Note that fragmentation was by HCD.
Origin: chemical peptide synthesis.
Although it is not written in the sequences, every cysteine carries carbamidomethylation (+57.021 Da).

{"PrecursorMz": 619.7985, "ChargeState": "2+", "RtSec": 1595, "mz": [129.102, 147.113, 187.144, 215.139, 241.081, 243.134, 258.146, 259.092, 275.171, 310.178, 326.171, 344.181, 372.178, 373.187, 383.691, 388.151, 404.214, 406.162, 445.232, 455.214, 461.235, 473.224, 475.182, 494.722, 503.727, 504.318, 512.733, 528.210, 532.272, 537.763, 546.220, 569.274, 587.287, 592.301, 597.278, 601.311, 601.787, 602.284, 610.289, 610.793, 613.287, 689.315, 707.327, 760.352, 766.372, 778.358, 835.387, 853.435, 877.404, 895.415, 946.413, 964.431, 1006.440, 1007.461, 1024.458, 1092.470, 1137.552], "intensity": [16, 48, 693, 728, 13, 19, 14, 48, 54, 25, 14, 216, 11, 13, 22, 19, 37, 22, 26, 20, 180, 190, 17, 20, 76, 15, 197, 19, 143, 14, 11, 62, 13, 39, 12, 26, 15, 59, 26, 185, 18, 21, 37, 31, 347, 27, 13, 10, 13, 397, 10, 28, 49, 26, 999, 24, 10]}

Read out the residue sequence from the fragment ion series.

From precursor m/z 619.7985 and charge 2+, the neutral mass comes to 1237.582 Da.

y series read C-terminus first; origin at water plus a proton (19.018):
y1 147.113: +128.095 = K
y2 275.171: +128.058 = Q
y3 404.214: +129.043 = E
y4 461.235: +57.021 = G
y5 532.272: +71.037 = A
y7 766.372: +234.100 = a gap that may be A + Y, or F + S, or H + P (this step gives no order)
y8 895.415: +129.043 = E
y9 1024.458: +129.043 = E
y10 1137.552: +113.094 = L/I
What is left from the last y ion to MH+: 101.04 = T

b series (read from the N-terminus; start 1.007, a proton):
b2 215.139: +214.132 = a gap that may be L/I + T (this step gives no order)
b3 344.181: +129.042 = E
b4 473.224: +129.043 = E
b6 707.327: +234.103 = a gap that may be A + Y, or F + S, or H + P (this step gives no order)
b7 778.358: +71.031 = A
b8 835.387: +57.029 = G
b9 964.431: +129.044 = E
Subtract the last b ion from the whole peptide (MH+, less water): 256.15 = a gap that may be K + Q (this step gives no order)

These singly charged ions give only part of the sequence: TLEE[234.103 Da]AGEQK. Any L could be I.

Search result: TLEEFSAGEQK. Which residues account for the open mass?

234.103 Da is FS, whose residues add up to 234.100.
Calculated mass 1237.583 Da; observed 1237.582 Da.

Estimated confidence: 99%
Marked peaks:
y1-H2O: 129.10
y1: 147.11
a2: 187.14
b2: 215.14
internal EE-H2O: 241.08
internal LE: 243.13
y2-NH3: 258.15
internal EE: 259.09
y2: 275.17
b3-H2O: 326.17
b3: 344.18
internal LEE: 372.18
y7++: 383.69
internal EEF-H2O: 388.15
y3: 404.21
internal EEF: 406.16
a4: 445.23
b4-H2O: 455.21
y4: 461.24
b4: 473.22
y9-H2O++: 503.73
y9++: 512.73
y5: 532.27
y10++: 569.27
b5-H2O: 602.28
parent-H2O++: 610.79
b6-H2O: 689.32
b6: 707.33
b7-H2O: 760.35
y7: 766.37
b7: 778.36
b8: 835.39
y8-H2O: 877.40
y8: 895.42
b9-H2O: 946.41
b9: 964.43
y9-H2O: 1006.44
y9: 1024.46
y10: 1137.55